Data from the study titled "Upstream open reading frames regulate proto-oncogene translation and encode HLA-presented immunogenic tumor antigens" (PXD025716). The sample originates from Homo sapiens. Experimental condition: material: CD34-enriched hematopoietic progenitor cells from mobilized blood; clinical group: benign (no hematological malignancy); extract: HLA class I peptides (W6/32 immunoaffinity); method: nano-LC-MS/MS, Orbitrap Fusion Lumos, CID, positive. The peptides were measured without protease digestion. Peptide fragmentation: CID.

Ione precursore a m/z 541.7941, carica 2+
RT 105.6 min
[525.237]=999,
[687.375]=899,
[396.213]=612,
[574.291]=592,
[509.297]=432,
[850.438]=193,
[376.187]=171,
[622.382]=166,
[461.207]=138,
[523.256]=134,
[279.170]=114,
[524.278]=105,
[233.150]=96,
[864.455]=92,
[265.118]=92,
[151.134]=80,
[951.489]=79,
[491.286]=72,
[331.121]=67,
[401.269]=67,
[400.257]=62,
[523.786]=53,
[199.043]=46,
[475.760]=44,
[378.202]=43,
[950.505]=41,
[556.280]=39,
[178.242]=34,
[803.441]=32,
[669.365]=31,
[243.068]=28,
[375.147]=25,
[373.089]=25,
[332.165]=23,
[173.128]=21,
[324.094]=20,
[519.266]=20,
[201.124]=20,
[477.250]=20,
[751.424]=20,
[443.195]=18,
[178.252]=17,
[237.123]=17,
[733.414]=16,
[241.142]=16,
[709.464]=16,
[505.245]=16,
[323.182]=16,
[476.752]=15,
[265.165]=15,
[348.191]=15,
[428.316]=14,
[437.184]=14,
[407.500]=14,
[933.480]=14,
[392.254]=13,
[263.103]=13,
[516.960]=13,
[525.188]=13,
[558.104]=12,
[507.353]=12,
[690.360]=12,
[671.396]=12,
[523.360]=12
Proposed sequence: SLMEILYTL (near certain)
Modifications: none | Calculated mass: 1081.5729 Da | Mass error: +0.7 ppm | Matched intensity: 60% | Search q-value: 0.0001 | Protein match: Conserved oligomeric Golgi complex subunit 7 (COG7, P83436) | Protein positions: 545-553 | Protein's organism: Homo sapiens | Observed mass: 1081.574 Da | Order taken from the database: S1-L2
Peak assignments:
[525.237]=999 = n/a,
[687.375]=899 = b6,
[396.213]=612 = y3,
[574.291]=592 = b5,
[509.297]=432 = y4,
[850.438]=193 = b7,
[376.187]=171 = n/a,
[622.382]=166 = y5,
[461.207]=138 = b4,
[523.256]=134 = n/a,
[279.170]=114 = n/a,
[524.278]=105 = n/a,
[233.150]=96 = y2,
[864.455]=92 = y7-18,
[265.118]=92 = internal-YT,
[151.134]=80 = n/a,
[951.489]=79 = b8,
[491.286]=72 = y4-18,
[331.121]=67 = n/a,
[401.269]=67 = n/a,
[400.257]=62 = n/a,
[523.786]=53 = n/a,
[199.043]=46 = n/a,
[475.760]=44 = n/a,
[378.202]=43 = y3-18,
[950.505]=41 = n/a,
[556.280]=39 = b5-18,
[178.242]=34 = n/a,
[803.441]=32 = n/a,
[669.365]=31 = b6-18,
[243.068]=28 = n/a,
[375.147]=25 = n/a,
[373.089]=25 = n/a,
[332.165]=23 = b3,
[173.128]=21 = a2,
[324.094]=20 = n/a,
[519.266]=20 = n/a,
[201.124]=20 = b2,
[477.250]=20 = n/a,
[751.424]=20 = y6,
[443.195]=18 = b4-18,
[178.252]=17 = n/a,
[237.123]=17 = internal-YT-28,
[733.414]=16 = y6-18,
[241.142]=16 = n/a,
[709.464]=16 = n/a,
[505.245]=16 = n/a,
[323.182]=16 = n/a,
[476.752]=15 = n/a,
[265.165]=15 = n/a,
[348.191]=15 = n/a,
[428.316]=14 = n/a,
[437.184]=14 = n/a,
[407.500]=14 = n/a,
[933.480]=14 = b8-18,
[392.254]=13 = n/a,
[263.103]=13 = n/a,
[516.960]=13 = n/a,
[525.188]=13 = n/a,
[558.104]=12 = n/a,
[507.353]=12 = n/a,
[690.360]=12 = n/a,
[671.396]=12 = n/a,
[523.360]=12 = n/a